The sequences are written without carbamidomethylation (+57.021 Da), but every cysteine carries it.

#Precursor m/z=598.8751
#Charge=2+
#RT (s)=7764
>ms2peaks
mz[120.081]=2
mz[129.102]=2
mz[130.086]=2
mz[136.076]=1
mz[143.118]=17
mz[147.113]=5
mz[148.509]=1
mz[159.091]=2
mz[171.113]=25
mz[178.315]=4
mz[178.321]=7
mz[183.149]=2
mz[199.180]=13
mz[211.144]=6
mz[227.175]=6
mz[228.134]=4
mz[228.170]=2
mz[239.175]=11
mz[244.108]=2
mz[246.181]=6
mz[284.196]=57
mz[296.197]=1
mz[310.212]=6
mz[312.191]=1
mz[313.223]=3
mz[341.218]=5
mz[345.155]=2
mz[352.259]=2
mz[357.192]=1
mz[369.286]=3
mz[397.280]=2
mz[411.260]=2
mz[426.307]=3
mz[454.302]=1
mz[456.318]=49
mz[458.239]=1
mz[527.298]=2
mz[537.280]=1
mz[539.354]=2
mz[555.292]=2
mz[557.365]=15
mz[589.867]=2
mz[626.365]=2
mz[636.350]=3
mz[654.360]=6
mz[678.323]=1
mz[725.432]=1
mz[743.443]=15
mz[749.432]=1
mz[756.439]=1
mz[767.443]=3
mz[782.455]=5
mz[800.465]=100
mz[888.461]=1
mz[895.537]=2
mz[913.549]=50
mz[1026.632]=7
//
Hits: {"GLLLGWTPLVK": "50%", "GLLLGWTPIVK": "50%"}
The I/L forms fit the peaks equally well.
Observed mass: 1195.736 Da
Peak identities for the leading candidate:
- 129.102: y1-H2O
- 130.086: y1-NH3
- 143.118: a2
- 147.113: y1
- 159.091: immonium W
- 171.113: b2
- 183.149: int. PL-CO
- 199.180: int. LL-CO
- 211.144: int. PL
- 227.175: int. LL
- 228.170: y2-H2O
- 244.108: int. GW
- 246.181: y2
- 284.196: b3
- 310.212: int. PLV
- 312.191: int. TPL
- 345.155: int. GWT
- 357.192: int. LGW
- 369.286: a4
- 397.280: b4
- 411.260: int. TPLV
- 426.307: a5
- 454.302: b5
- 456.318: y4
- 458.239: int. LGWT
- 539.354: y5-H2O
- 557.365: y5
- 589.867: p-H2O^2+
- 725.432: y6-H2O
- 743.443: y6
- 782.455: y7-H2O
- 800.465: y7
- 895.537: y8-H2O
- 913.549: y8
- 1026.632: y9

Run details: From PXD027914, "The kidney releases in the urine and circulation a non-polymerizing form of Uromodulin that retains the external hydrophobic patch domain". The digest was prepared with trypsin. Precursors were fragmented using HCD.